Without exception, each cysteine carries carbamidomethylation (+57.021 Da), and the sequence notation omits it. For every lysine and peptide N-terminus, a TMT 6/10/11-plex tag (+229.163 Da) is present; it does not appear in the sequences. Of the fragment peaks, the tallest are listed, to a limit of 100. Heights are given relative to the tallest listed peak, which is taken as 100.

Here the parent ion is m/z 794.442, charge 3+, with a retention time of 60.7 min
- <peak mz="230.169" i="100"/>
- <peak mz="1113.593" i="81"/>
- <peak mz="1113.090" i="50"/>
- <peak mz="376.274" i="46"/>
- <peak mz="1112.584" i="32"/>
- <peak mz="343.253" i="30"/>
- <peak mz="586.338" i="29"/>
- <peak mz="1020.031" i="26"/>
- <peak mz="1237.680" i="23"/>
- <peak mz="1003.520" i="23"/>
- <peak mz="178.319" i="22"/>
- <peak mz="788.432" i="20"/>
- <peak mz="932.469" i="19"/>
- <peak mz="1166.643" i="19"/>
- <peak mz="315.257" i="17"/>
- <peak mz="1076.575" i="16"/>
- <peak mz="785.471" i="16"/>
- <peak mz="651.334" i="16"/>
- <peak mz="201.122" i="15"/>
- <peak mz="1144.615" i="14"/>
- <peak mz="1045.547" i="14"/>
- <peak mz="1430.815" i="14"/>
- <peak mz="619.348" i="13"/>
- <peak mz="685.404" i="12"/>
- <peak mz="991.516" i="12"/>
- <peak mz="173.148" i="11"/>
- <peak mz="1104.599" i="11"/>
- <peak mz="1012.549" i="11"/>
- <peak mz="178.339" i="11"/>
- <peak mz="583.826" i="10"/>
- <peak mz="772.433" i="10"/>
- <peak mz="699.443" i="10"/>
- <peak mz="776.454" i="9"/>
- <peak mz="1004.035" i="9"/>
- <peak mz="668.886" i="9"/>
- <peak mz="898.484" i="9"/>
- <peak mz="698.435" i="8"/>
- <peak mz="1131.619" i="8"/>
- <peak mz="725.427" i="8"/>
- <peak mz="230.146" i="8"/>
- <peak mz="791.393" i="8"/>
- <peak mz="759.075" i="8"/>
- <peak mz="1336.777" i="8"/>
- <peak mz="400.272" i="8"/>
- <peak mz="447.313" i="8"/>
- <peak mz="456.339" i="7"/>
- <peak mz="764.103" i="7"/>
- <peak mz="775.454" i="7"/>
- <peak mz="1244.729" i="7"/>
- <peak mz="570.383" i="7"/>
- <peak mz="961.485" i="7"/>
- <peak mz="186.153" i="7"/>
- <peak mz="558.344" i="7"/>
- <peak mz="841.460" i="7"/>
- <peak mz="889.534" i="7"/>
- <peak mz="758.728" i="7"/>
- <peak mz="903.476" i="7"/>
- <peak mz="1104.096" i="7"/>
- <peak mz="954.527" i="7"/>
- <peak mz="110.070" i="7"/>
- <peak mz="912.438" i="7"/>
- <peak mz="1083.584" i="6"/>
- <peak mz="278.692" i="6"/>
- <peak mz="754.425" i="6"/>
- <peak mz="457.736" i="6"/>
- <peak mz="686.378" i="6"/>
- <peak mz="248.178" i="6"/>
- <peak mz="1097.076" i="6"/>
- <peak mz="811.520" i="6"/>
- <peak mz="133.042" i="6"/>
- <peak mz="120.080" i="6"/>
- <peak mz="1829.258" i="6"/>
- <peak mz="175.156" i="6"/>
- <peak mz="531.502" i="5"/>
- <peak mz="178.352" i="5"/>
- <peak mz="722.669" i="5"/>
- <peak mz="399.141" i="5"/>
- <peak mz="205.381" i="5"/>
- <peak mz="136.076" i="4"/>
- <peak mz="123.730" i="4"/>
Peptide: LGGEVSCLVAGTKCDK
Probability: 0.99
Share of listed intensity explained: 48%; Protein: Electron transfer flavoprotein subunit alpha, mitochondrial (ETFA, P13804); Organism: Homo sapiens; Precursor neutral mass: 2380.304 Da; Stretches of unproven order: G3-E4, G11-K13, C14-D15
Fragment ions: y1 (376.27) | y3 (651.33) | y6 (1166.64) | y6²⁺ (583.83) | y7 (1237.68) | y7²⁺ (619.35) | y8 (1336.78) | y8²⁺ (668.89) | y9²⁺ (725.43) | y12²⁺ (898.48) | y14²⁺ (991.52) | y15²⁺ (1020.03) | b1 (343.25) | b2 (400.27) | b4 (586.34) | b5 (685.40) | b6 (772.43) | b7 (932.47) | b8 (1045.55) | b9 (1144.62) | b15²⁺ (1003.52) | b6-H2O (754.43) | a1 (315.26) | a4 (558.34) | precursor-H2O³⁺ (788.43) | imm(C(cam)) (133.04) | intact tag (230.17)

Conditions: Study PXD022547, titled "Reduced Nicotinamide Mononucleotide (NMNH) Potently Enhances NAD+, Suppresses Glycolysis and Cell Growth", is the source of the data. Sample species: Homo sapiens. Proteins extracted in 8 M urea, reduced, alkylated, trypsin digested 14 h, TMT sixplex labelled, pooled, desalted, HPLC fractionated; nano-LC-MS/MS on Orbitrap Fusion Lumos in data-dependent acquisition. Sample conditions: material: cultured cells. The proteins underwent trypsin digestion. The mass spectrometer used was Orbitrap Fusion Lumos, with HCD as the fragmentation method.